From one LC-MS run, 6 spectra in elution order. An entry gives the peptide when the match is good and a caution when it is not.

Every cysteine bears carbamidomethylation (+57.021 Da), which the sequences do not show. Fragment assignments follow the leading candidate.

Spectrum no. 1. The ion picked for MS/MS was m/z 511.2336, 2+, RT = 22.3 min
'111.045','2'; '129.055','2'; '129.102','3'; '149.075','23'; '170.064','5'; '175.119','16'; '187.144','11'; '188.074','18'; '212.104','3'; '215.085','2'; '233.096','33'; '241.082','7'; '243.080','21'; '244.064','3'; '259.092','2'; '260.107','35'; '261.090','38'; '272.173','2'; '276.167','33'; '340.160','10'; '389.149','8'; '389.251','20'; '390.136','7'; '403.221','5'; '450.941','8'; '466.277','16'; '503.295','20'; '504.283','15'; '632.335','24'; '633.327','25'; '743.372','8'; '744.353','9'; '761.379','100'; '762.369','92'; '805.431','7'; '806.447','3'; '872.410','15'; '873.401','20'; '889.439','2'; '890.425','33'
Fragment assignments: 175.12 is y1, 233.10 is a2, 241.08 is int Q[Deamidated]E-18, 243.08 is b2-18, 244.06 is b2-17, 259.09 is int Q[Deamidated]E, 261.09 is b2, 276.17 is y2, 389.25 is y3, 390.14 is b3, 503.30 is y4, 632.34 is y5, 743.37 is y6-18, 744.35 is y6-17, 761.38 is y6, 872.41 is y7-18, 873.40 is y7-17, 890.43 is y7
Best candidate: MQ[Deamidated]EENITR (likely, 70%) / MQEEN[Deamidated]ITR (long shot, 25%)
These differ only in where the modification sits.

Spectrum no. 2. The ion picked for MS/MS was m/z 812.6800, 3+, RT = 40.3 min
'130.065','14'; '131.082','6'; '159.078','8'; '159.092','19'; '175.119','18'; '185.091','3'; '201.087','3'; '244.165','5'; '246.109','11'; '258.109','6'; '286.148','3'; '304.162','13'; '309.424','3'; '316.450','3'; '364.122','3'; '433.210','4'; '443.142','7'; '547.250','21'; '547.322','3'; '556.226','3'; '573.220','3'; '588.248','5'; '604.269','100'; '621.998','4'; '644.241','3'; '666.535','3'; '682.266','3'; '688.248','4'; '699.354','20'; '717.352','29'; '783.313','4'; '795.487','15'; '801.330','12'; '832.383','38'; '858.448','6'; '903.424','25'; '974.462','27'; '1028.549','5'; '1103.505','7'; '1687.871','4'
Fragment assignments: 131.08 is a2, 159.08 is b2, 159.09 is Imm-W, 175.12 is y1, 185.09 is int SP, 201.09 is int EA, 246.11 is b3, 258.11 is int AAD, 286.15 is y2-18, 304.16 is y2, 433.21 is y3, 443.14 is int PDDD, 547.25 is y4, 556.23 is int PDDDL, 573.22 is b6, 604.27 is y5, 688.25 is b7, 699.35 is y6-18, 717.35 is y6, 783.31 is b8-18, 801.33 is b8, 832.38 is y7, 903.42 is y8, 974.46 is y9, 1103.51 is y10
Best candidate: SASPDDDLGSSNWEAADLGNEER with an M+1 precursor (very likely, 90%)

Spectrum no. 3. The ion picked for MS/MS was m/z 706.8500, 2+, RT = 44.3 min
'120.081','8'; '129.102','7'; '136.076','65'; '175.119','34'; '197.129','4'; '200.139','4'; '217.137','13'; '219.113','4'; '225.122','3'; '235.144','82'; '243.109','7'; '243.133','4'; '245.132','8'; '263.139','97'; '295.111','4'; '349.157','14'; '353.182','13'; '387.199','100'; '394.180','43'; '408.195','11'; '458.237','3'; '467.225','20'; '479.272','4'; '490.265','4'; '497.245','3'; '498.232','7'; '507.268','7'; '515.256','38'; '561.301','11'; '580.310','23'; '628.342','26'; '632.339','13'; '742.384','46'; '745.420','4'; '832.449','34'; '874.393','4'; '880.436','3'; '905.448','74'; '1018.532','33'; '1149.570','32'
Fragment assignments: 136.08 is Imm-Y, 175.12 is y1, 235.14 is a2, 245.13 is b2-18, 263.14 is b2, 295.11 is int YM, 387.20 is y3, 394.18 is b3, 408.20 is int YML, 479.27 is a4, 497.25 is y4-18, 498.23 is y4-17, 507.27 is b4, 515.26 is y4, 628.34 is y5, 742.38 is y6, 905.45 is y7, 1018.53 is y8, 1149.57 is y9
Best candidate: VYMLYNLQPDR with an M+1 precursor (very likely, 90%)

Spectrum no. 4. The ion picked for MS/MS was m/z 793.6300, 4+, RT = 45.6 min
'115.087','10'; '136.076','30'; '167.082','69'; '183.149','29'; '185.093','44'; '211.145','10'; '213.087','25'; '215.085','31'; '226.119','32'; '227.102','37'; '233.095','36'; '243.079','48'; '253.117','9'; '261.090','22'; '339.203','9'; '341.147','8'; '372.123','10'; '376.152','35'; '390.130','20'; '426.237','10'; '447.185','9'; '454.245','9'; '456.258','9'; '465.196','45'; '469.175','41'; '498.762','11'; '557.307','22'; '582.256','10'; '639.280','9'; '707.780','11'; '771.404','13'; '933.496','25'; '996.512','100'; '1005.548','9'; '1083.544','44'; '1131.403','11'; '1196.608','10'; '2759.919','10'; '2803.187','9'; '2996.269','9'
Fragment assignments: 167.08 is int SP-18, 183.15 is int PL-28, 185.09 is int SP, 211.15 is int PL, 213.09 is int PN[Deamidated], 226.12 is int QP, 227.10 is int EP, 233.10 is a2, 243.08 is b2-18, 261.09 is b2, 339.20 is int PQL, 341.15 is int QPN[Deamidated], 372.12 is b3-18, 390.13 is b3, 426.24 is int SPQL, 454.25 is int PLGW, 456.26 is y4, 469.18 is b4-18, 498.76 is y9^2, 557.31 is y5, 582.26 is b5-18, 639.28 is b6-18, 771.40 is y7, 996.51 is y9, 1083.54 is y10, 1196.61 is y11
Best candidate: EMEPLGWIHTQPN[Deamidated]ESPQLSPQDVTTHAK (long shot, 30%) / EMEPLGWIHTQ[Deamidated]PNESPQLSPQDVTTHAK (long shot, 25%) / EMEPLGWIHTQPNESPQ[Deamidated]LSPQDVTTHAK (long shot, 20%) / EMEPLGWIHTQPNESPQLSPQDVTTHAK with an M+1 precursor (long shot, 5%)

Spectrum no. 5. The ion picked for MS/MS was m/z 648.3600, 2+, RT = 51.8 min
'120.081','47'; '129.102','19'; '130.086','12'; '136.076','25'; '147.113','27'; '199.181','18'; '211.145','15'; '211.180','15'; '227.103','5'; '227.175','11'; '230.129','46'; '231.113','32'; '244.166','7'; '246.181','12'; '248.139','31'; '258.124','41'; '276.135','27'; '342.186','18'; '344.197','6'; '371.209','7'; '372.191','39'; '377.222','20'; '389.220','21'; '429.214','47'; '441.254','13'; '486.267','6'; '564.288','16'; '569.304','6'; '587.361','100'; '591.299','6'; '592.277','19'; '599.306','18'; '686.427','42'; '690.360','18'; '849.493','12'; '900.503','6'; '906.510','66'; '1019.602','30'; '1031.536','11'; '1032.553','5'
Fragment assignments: 120.08 is Imm-F, 129.10 is y1-18, 130.09 is y1-17, 136.08 is Imm-Y, 147.11 is y1, 211.15 is int PI, 246.18 is y2, 248.14 is a2, 258.12 is b2-18, 276.14 is b2, 342.19 is int PIM, 371.21 is b3-18, 372.19 is b3-17, 377.22 is y3, 389.22 is b3, 429.21 is b4-17, 441.25 is int VPIM, 587.36 is y5, 591.30 is b5-18, 592.28 is b5-17, 686.43 is y6, 690.36 is b6-18, 849.49 is y7, 900.50 is b8-18, 906.51 is y8, 1019.60 is y9, 1031.54 is b9-18
Best candidate: QFLGYVPIMVK with an M+1 precursor (very likely, 90%)

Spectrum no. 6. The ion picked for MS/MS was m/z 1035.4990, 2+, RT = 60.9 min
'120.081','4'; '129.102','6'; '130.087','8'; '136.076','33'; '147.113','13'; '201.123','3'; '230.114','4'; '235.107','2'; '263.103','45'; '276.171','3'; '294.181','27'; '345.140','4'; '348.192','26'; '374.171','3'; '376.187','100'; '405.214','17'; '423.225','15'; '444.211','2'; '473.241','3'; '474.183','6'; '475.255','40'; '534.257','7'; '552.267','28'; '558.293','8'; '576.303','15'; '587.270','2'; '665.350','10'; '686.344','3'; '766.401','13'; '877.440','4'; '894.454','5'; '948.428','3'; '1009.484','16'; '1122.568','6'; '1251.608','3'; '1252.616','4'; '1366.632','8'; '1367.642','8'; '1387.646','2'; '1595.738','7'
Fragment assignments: 120.08 is Imm-F, 129.10 is y1-18, 130.09 is y1-17, 136.08 is Imm-Y, 147.11 is y1, 201.12 is int VT, 230.11 is int TQ, 235.11 is a2, 263.10 is b2, 276.17 is y2-18, 294.18 is y2, 345.14 is int TQD, 348.19 is a3, 376.19 is b3, 405.21 is y3-18, 423.23 is y3, 444.21 is int VTQD, 474.18 is int TQDE, 475.26 is b4, 534.26 is y4-18, 552.27 is y4, 558.29 is b5-18, 576.30 is b5, 665.35 is y5, 686.34 is b6-18, 766.40 is y6, 894.45 is y7, 948.43 is b8, 1009.48 is y8, 1122.57 is y9, 1251.61 is y10, 1252.62 is y10+i, 1366.63 is y11, 1367.64 is y11+i, 1387.65 is b12-18, 1595.74 is y13
Best candidate: [Acetyl]-GYLVTQDELDQTLEEFK (near certain, 99%)

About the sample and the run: Species of origin: Homo sapiens. Proteolytic enzyme: trypsin. Dissociation method: HCD.